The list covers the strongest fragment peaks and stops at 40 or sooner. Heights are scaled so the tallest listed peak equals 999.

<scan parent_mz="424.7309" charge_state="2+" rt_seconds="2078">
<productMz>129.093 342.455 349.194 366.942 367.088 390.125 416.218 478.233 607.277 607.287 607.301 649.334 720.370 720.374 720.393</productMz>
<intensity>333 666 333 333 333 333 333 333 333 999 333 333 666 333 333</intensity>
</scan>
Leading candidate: KLEEMAK
Conf.: firm
Mods: none; Theoretical neutral mass: 847.4473 Da; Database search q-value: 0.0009
Interpreted peaks:
| m/z | ion |
|---|---|
| 720.370 | y6+ |
| 349.194 | y3+ |
| 416.218 | precursor-NH3++ |
| 478.233 | y4+ |
| 607.277 | y5+ |

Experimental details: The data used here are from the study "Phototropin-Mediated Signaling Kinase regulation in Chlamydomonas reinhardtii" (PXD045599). Species sampled: Chlamydomonas reinhardtii. Proteolysis: trypsin. Spectra from TripleTOF 5600.